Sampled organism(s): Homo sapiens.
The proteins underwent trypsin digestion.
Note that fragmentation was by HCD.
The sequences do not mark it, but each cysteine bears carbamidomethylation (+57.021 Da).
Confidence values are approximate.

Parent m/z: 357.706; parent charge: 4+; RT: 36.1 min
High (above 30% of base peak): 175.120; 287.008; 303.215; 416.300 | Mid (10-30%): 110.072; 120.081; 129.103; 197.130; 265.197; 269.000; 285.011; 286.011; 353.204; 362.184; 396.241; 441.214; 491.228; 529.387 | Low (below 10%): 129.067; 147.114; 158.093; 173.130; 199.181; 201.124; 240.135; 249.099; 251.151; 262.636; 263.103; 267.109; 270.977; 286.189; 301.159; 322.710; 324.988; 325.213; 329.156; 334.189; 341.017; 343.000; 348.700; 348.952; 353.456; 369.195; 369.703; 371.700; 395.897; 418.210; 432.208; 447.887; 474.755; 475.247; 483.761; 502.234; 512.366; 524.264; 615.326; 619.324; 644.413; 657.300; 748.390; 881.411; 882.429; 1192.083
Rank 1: ELHEKFDLLKR (prob. 0.99)
Modifications: none
Formula: C65H106N18O18
Matched intensity: 52%
Protein match: Septin-11 (SEPTIN11, Q9NVA2)
Protein positions: 362-372
Organism: Homo sapiens
Precursor neutral mass: 1426.795 Da
Order taken from the database: E1-L2, H3-K5
Peak labels: 303.215 is y2; 175.120 is y1; 416.300 is y3; 120.081 is F immonium; 110.072 is H immonium; 362.184 is b3-H2O; 265.197 is y4++; 529.387 is y4; 396.241 is y6++; 491.228 is b4-H2O; 441.214 is b7-H2O++; 353.204 is prec-H2O++++; 286.189 is y2-NH3; 644.413 is y5; 353.456 is prec-H2O++++ 13C; 395.897 is y9+++; 267.109 is int. HE; 263.103 is int. FD; 322.710 is y5++; 251.151 is int. LH; 619.324 is b5-H2O; 881.411 is b7-H2O; 158.093 is y1-NH3; 249.099 is int. HE-H2O